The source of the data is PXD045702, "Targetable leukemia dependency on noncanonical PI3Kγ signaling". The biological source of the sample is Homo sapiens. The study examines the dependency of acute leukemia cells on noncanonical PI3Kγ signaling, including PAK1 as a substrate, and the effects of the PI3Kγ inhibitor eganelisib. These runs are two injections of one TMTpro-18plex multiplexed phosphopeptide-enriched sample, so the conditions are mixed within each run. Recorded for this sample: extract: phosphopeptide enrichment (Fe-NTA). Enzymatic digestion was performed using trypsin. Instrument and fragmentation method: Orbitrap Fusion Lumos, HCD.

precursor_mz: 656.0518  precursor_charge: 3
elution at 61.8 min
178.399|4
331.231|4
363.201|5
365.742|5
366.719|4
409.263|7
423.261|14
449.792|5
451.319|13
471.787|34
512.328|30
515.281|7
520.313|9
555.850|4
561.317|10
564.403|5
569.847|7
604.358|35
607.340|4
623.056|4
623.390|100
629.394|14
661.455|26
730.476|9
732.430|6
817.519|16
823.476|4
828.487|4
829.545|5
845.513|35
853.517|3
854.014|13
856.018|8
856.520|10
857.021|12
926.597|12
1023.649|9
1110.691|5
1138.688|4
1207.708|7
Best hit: (tmtpro)-REAALPPVS(ph)PLK(tmtpro)
ID confidence: confident, 99%
Chemical formula: C74[13C]14H151N18[15N]4O25P; Calculated monoisotopic mass: 1965.1309 Da; Precursor mass error: +1.3 ppm; Bond coverage: 8 of 11
Peak assignments:
178.399|4 = unknown
331.231|4 = y3++
363.201|5 = unknown
365.742|5 = y4-H3PO4++
366.719|4 = b4++
409.263|7 = unknown
423.261|14 = b5++
449.792|5 = unknown
451.319|13 = y1
471.787|34 = b6++
512.328|30 = y7-H3PO4++
515.281|7 = unknown
520.313|9 = b7++
555.850|4 = unknown
561.317|10 = y7++
564.403|5 = y2
569.847|7 = b8++
604.358|35 = b9-H3PO4++
607.340|4 = unknown
623.056|4 = unknown
623.390|100 = parent-H3PO4+++
629.394|14 = unknown
661.455|26 = y3
730.476|9 = y4-H3PO4
732.430|6 = b4
817.519|16 = a5
823.476|4 = unknown
828.487|4 = b5-NH3
829.545|5 = y5-H3PO4
845.513|35 = b5
853.517|3 = unknown
854.014|13 = unknown
856.018|8 = unknown
856.520|10 = unknown
857.021|12 = unknown
926.597|12 = y6-H3PO4
1023.649|9 = y7-H3PO4
1110.691|5 = a8
1138.688|4 = b8
1207.708|7 = b9-H3PO4